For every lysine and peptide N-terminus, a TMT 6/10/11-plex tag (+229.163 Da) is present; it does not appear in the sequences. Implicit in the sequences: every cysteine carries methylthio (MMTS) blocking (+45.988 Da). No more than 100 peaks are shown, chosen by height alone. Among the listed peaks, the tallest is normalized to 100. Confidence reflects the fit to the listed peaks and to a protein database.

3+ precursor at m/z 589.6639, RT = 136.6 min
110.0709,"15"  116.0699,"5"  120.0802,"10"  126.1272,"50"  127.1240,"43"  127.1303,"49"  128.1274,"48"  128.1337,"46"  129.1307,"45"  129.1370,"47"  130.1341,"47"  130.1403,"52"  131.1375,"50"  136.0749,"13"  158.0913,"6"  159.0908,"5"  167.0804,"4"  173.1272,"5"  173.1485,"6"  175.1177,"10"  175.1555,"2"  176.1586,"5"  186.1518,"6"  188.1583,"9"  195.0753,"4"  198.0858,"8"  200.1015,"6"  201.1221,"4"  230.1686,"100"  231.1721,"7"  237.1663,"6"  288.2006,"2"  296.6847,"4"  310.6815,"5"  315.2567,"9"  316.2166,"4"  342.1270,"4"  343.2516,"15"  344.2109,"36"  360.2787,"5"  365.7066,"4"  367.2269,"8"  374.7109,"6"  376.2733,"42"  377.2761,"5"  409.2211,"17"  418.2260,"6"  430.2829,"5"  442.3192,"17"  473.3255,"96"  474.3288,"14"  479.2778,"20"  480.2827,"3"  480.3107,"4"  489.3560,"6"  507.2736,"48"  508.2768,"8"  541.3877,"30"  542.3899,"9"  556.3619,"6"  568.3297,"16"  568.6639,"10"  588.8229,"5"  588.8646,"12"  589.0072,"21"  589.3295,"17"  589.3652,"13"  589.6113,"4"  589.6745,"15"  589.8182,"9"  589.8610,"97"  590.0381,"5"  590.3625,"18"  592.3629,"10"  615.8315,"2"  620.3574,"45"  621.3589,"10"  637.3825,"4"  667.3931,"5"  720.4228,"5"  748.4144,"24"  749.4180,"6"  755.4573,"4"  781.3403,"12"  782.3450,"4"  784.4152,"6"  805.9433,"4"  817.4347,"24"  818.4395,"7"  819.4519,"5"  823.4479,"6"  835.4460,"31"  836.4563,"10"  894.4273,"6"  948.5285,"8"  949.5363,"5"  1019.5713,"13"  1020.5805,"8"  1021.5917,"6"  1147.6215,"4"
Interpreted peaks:
| m/z | ion |
|---|---|
| 376.2733 | y1 |
| 473.3255 | y2 |
| 237.1663 | y2^2 |
| 310.6815 | y3^2 |
| 374.7109 | y4^2 |
| 344.2109 | b1 |
| 507.2736 | b2 |
| 620.3574 | b3 |
| 748.4144 | b4 |
| 835.4460 | b5 |
| 948.5285 | b6 |
| 1019.5713 | b7 |
| 1147.6215 | b8 |
| 556.3619 | y3-CH4SO |
| 755.4573 | y5-CH4SO |
| 817.4347 | b5-H2O |
| 316.2166 | a1 |
| 479.2778 | a2 |
| 592.3629 | a3 |
| 720.4228 | a4 |
| 568.3297 | prec-CH4SO^3 |
| 173.1272 | int SL-CO |
| 200.1015 | int AQ |
| 201.1221 | int SL |
| 136.0749 | imm Y |
| 230.1686 | intact tag |
| 126.1272 | reporter |
| 127.1240 | reporter |
| 127.1303 | reporter |
| 128.1274 | reporter |
| 128.1337 | reporter |
| 129.1307 | reporter |
| 129.1370 | reporter |
| 130.1341 | reporter |
| 130.1403 | reporter |
| 131.1375 | reporter |
| 231.1721 | intact tag isotope |
| 377.2761 | y1 isotope |
| 474.3288 | y2 isotope |
| 480.2827 | a2 isotope |
| 508.2768 | b2 isotope |
| 568.6639 | prec-CH4SO^3 isotope |
| 621.3589 | b3 isotope |
| 749.4180 | b4 isotope |
| 818.4395 | b5-H2O isotope |
| 836.4563 | b5 isotope |
| 949.5363 | b6 isotope |
| 1020.5805 | b7 isotope |
| 1021.5917 | b7 2nd isotope |
Candidate: NYIQSLAQM[Oxidation]PK
Chance of being right: 99%
Elemental formula: C73[13C]8H133N17[15N]2O22S
Precursor mass error: -5.9 ppm
Neutral mass: 1765.970 Da

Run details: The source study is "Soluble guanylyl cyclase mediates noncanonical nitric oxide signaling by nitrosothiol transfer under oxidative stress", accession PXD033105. The study covers Mus musculus and Rattus norvegicus. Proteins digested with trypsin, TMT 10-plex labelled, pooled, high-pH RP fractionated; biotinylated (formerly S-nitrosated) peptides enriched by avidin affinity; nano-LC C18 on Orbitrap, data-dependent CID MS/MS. Protease used: trypsin. Data were collected on Q Exactive HF.